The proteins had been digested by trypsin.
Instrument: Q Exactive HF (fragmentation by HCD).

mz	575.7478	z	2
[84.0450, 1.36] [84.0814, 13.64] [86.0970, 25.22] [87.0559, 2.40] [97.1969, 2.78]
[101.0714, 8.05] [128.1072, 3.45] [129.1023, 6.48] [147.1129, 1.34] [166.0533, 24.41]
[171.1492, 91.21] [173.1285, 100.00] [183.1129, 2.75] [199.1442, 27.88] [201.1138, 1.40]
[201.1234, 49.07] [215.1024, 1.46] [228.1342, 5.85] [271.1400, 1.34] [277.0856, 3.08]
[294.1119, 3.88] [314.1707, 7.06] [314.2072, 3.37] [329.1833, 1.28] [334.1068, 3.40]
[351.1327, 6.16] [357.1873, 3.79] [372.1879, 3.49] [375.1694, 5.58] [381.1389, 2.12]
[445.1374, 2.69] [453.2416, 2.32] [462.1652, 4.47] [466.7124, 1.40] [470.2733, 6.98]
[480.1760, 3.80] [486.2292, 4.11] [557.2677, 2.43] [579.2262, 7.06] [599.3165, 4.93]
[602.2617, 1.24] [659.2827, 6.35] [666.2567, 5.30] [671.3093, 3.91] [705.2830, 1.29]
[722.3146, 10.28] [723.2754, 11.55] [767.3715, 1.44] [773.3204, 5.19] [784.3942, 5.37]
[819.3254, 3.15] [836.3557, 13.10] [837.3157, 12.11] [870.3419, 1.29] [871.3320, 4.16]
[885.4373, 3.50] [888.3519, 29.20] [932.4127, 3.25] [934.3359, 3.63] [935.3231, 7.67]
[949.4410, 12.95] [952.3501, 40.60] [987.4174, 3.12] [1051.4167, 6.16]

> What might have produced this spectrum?
VVDNGSGM[+15.9949]C[+125.0477]K
Confidence: 99%

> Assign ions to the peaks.
immonium K-NH3 = 84.0814; immonium N = 87.0559; y1-H2O = 129.1023; y1 = 147.1129; a2 = 171.1492; b2 = 199.1442; b3 = 314.1707; y2 = 375.1694; y4 = 579.2262; y5-CH4SO = 602.2617; y6-CH4SO = 659.2827; y5 = 666.2567; y6 = 723.2754; y7-CH4SO = 773.3204; y7 = 837.3157; y8-CH4SO = 888.3519; y8-H2O = 934.3359; y8-NH3 = 935.3231; y8 = 952.3501; y9-CH4SO = 987.4174; y9 = 1051.4167

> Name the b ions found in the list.
b2 and b3.